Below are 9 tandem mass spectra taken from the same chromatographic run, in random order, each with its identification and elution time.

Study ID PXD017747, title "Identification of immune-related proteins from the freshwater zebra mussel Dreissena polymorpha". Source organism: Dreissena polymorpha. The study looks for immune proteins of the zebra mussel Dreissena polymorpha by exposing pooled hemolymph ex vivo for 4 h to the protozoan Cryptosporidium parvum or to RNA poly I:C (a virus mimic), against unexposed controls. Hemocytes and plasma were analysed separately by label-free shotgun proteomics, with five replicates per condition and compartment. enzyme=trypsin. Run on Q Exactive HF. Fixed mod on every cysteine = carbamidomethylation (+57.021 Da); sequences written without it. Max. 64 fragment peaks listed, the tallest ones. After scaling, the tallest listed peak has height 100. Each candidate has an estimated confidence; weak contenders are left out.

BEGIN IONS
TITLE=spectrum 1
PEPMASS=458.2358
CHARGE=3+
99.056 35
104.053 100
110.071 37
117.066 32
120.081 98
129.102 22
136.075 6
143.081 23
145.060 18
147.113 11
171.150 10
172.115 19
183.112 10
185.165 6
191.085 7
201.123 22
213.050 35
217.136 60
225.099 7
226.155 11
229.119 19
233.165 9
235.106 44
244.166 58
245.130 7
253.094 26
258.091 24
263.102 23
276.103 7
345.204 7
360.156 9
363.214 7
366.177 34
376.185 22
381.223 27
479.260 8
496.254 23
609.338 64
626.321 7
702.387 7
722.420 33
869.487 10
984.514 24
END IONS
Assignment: GSMLDFLLDHPK
Confidence in the match: 0.99
What each peak is: 104.053: immonium M, 120.081: immonium F, 609.338: y(5), 217.136: ML-CO internal, 244.166: y(2), 235.106: DF-CO internal, 110.071: immonium H, 366.177: LDH internal, 722.420: y(6), 117.066: a(2), 381.223: y(3), 253.094: DH internal, 258.091: b(3)-H2O, 984.514: y(8), 263.102: DF internal, 496.254: y(4), 129.102: y(1)-H2O, 201.123: LD-CO internal, 376.185: LDF internal, 229.119: LD internal, 145.060: b(2), 226.155: y(2)-H2O, 147.113: y(1), 869.487: y(7), 360.156: MLD internal, 479.260: LLDH internal, 245.130: ML internal, 363.214: y(3)-H2O, 276.103: b(3), 225.099: DH-CO internal
Recorded at 77.2 min

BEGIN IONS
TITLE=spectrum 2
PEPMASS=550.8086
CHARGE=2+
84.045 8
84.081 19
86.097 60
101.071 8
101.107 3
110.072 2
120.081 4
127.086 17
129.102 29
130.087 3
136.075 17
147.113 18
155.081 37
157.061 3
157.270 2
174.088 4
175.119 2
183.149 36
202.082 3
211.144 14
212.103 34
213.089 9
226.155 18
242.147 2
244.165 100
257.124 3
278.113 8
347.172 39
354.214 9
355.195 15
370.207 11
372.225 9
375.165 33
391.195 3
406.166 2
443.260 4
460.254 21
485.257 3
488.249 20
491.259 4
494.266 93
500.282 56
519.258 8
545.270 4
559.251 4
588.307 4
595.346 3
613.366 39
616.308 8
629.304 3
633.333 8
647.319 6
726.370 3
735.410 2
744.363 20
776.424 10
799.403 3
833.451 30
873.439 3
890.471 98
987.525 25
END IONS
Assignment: LPGGYLGAQPK
Confidence in the match: 0.99
What each peak is: 244.165: y(2), 890.471: y(9), 494.266: y(10)++, 86.097: immonium L/I, 500.282: y(5), 613.366: y(6), 155.081: PG internal, 183.149: a(2), 212.103: PGG internal, 375.165: PGGY internal, 833.451: y(8), 129.102: y(1)-H2O, 987.525: y(10), 460.254: a(5), 488.249: b(5), 84.081: immonium K-NH3, 147.113: y(1), 226.155: y(2)-H2O, 136.075: immonium Y, 127.086: PG-CO internal, 355.195: y(3)-NH3, 211.144: b(2), 370.207: LGAQ internal, 776.424: y(7), 372.225: y(3), 354.214: y(3)-H2O, 278.113: GGY internal, 101.071: immonium Q, 84.045: immonium Q-NH3, 545.270: PGGYLG internal, 443.260: y(4), 257.124: GAQ internal, 130.087: y(1)-NH3, 391.195: GGYL internal, 873.439: y(9)-NH3, 101.107: immonium K, 242.147: LGA internal
Recorded at 41.8 min

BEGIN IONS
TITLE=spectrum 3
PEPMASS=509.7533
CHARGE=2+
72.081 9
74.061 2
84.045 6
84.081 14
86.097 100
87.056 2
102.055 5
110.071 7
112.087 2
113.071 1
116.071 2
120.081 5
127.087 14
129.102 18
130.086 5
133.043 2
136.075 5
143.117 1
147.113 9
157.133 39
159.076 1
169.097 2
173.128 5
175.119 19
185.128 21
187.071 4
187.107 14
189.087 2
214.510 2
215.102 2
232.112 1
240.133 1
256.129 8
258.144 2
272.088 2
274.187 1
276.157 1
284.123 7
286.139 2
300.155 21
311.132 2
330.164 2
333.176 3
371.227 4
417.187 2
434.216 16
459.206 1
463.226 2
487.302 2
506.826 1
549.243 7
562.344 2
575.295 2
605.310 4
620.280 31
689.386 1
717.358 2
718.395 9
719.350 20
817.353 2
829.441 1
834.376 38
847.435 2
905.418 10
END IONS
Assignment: LADVADCVR
Confidence in the match: 0.99
What each peak is: 86.097: immonium L/I, 157.133: a(2), 834.376: y(7), 620.280: y(5), 185.128: b(2), 300.155: b(3), 719.350: y(6), 175.119: y(1), 434.216: y(3), 187.107: DV-CO internal, 905.418: y(8), 72.081: immonium V, 549.243: y(4), 187.071: AD internal, 215.102: DV internal, 286.139: ADV internal, 817.353: y(7)-NH3, 133.043: immonium C(cam), 417.187: y(3)-NH3, 112.087: immonium R-NH3, 159.076: AD-CO internal, 274.187: y(2)
Recorded at 36.3 min

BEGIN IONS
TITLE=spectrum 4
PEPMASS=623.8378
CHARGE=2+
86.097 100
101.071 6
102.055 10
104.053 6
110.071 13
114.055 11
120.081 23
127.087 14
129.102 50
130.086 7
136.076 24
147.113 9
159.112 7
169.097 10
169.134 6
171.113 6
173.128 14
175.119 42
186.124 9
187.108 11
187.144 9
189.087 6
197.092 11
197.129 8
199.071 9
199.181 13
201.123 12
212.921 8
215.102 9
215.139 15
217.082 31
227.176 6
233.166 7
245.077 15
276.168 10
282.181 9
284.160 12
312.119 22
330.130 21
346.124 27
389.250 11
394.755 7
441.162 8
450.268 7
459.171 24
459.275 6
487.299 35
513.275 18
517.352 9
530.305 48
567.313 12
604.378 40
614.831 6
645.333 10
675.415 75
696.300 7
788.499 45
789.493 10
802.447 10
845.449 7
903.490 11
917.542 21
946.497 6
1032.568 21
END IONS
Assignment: (ac)-ATDELASKLTR
Confidence in the match: 0.99
What each peak is: 86.097: immonium L/I, 675.415: y(6), 788.499: y(7), 175.119: y(1), 604.378: y(5), 217.082: TD internal, 346.124: TDE internal, 459.171: b(4), 312.119: b(3)-H2O, 1032.568: y(9), 330.130: b(3), 917.542: y(8), 245.077: DE internal, 215.139: LT internal, 567.313: y(10)++, 389.250: y(3), 187.108: a(2), 197.092: b(2)-H2O, 114.055: b(1), 102.055: immonium E, 276.168: y(2), 187.144: LT-CO internal, 215.102: b(2), 199.071: TD-H2O internal, 197.129: LT-H2O internal, 441.162: b(4)-H2O, 450.268: y(8)-H2O++, 394.755: y(7)++, 614.831: parent-H2O++, 189.087: TD-CO internal, 459.275: y(8)++
Recorded at 53.0 min

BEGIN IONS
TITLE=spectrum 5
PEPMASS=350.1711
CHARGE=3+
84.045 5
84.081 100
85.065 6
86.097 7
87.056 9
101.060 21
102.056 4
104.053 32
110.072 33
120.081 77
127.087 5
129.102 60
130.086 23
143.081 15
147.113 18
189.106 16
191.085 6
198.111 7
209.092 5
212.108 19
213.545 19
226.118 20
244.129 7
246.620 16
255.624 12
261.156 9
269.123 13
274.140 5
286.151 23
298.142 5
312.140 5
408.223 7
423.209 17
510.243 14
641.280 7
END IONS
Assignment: ERHSMFNK
Confidence in the match: 0.99
What each peak is: 84.081: immonium K-NH3, 120.081: immonium F, 129.102: y(1)-H2O, 110.072: immonium H, 104.053: immonium M, 130.086: y(1)-NH3, 286.151: b(2), 212.108: b(3)++, 147.113: y(1), 423.209: b(3), 246.620: b(4)-H2O++, 510.243: b(4), 269.123: b(2)-NH3, 255.624: b(4)++, 261.156: y(2), 87.056: immonium N, 408.223: y(3), 244.129: y(2)-NH3, 641.280: b(5), 312.140: b(5)-H2O++, 84.045: immonium E-H2O, 102.056: a(1)
Recorded at 12.2 min

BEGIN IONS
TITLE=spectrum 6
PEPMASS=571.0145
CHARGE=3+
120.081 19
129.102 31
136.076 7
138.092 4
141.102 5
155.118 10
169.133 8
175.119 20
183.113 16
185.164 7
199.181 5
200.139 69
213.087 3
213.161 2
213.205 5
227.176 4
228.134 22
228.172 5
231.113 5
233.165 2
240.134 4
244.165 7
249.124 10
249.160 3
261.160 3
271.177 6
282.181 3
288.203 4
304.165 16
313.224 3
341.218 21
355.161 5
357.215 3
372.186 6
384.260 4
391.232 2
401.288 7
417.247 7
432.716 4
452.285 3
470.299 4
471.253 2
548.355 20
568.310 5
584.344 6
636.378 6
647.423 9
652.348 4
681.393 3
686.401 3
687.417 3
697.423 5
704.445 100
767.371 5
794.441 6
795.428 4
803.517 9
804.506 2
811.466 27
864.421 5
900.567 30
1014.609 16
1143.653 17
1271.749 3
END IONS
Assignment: NLLVKENPVGVFLIR
Confidence in the match: 0.99
What each peak is: 704.445: y(6), 200.139: a(2), 900.567: y(8), 811.466: b(7), 228.134: b(2), 341.218: b(3), 548.355: y(4), 175.119: y(1), 120.081: immonium F, 1143.653: y(10), 1014.609: y(9), 304.165: GVF internal, 803.517: y(7), 647.423: y(5), 185.164: LV-CO internal, 401.288: y(3), 417.247: GVFL internal, 794.441: b(7)-NH3, 636.378: y(11)++, 372.186: KEN internal, 271.177: y(2)-NH3, 199.181: LL-CO internal, 697.423: b(6), 228.172: VK internal, 288.203: y(2), 470.299: LVKE internal, 384.260: y(3)-NH3, 227.176: LL internal, 313.224: a(3), 1271.749: y(11), 261.160: FL internal, 687.417: y(6)-NH3, 357.215: VKE internal, 471.253: VKEN internal, 213.161: LV internal, 233.165: FL-CO internal
Recorded at 74.7 min

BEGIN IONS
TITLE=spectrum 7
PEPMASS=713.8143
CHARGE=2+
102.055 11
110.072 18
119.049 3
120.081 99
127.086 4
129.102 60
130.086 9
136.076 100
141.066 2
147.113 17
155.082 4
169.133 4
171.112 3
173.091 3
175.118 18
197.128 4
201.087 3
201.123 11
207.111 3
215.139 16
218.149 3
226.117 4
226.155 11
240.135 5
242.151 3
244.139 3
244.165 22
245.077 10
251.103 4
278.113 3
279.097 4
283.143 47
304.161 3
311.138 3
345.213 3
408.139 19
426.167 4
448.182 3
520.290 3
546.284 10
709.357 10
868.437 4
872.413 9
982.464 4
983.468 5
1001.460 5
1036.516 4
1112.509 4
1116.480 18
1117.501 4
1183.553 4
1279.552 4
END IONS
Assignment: FYDEYYNSTPK
Confidence in the match: 0.99
What each peak is: 136.076: immonium Y, 120.081: immonium F, 129.102: y(1)-H2O, 283.143: a(2), 244.165: y(2), 408.139: YDE internal, 1116.480: y(9), 147.113: y(1), 226.155: y(2)-H2O, 102.055: immonium E, 546.284: y(5), 709.357: y(6), 245.077: DE internal, 872.413: y(7), 130.086: y(1)-NH3, 1001.460: y(8), 426.167: b(3), 1279.552: y(10), 251.103: YD-CO internal, 279.097: YD internal, 311.138: b(2), 345.213: y(3), 278.113: YN internal
Recorded at 45.2 min

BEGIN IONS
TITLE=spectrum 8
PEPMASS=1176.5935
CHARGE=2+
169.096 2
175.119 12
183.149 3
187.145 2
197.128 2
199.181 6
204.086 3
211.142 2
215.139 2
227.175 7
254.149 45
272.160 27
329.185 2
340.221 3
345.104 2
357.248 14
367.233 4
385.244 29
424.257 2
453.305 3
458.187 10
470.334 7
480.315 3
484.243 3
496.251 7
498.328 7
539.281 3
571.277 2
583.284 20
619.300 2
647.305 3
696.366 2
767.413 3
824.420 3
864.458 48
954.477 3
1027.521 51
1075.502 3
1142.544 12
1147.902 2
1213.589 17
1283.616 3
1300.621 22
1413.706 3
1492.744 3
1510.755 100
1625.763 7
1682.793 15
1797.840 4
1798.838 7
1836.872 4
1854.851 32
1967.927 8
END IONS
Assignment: GTLLIGDGDPLSADYPAISSAYR
Confidence in the match: 0.98
What each peak is: 1510.755: y(14), 1027.521: y(9), 864.458: y(8), 254.149: b(3)-H2O, 1854.851: y(18), 385.244: b(4), 272.160: b(3), 1300.621: y(12), 583.284: y(5), 1213.589: y(11), 1682.793: y(16), 357.248: a(4), 175.119: y(1), 1142.544: y(10), 1967.927: y(19), 227.175: LL internal, 498.328: b(5), 1798.838: y(17) M+1, 496.251: y(4), 470.334: a(5), 1625.763: y(15), 199.181: LL-CO internal, 367.233: b(4)-H2O, 1797.840: y(17), 1413.706: y(13), 480.315: b(5)-H2O, 183.149: PL-CO internal, 767.413: y(7), 484.243: PLSAD internal, 824.420: b(9)-H2O, 647.305: PLSADY internal, 1492.744: y(14)-H2O, 211.142: PL internal, 345.104: GDGD internal, 696.366: y(6), 169.096: PA internal, 187.145: TL-CO internal, 215.139: TL internal, 197.128: TL-H2O internal
Recorded at 79.8 min

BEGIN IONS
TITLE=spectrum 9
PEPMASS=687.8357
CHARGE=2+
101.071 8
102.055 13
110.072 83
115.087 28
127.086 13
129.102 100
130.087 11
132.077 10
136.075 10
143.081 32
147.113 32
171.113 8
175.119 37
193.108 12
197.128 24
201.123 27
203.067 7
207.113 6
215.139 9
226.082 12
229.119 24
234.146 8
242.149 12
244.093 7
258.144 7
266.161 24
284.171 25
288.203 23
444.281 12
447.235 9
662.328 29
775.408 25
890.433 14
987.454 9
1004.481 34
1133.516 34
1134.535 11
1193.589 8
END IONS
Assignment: AAVENDLTNYHK
Confidence in the match: 0.99
What each peak is: 129.102: y(1)-H2O, 110.072: immonium H, 1004.481: y(8), 1133.516: y(9), 147.113: y(1), 143.081: b(2), 662.328: y(5), 115.087: a(2), 201.123: VE-CO internal, 284.171: y(2), 775.408: y(6), 229.119: VE internal, 197.128: LT-H2O internal, 266.161: y(2)-H2O, 890.433: y(7), 102.055: immonium E, 226.082: EN-H2O internal, 242.149: b(3), 130.087: y(1)-NH3, 136.075: immonium Y, 447.235: y(3), 215.139: LT internal, 987.454: y(8)-NH3, 171.113: AV internal, 244.093: EN internal
Recorded at 29.7 min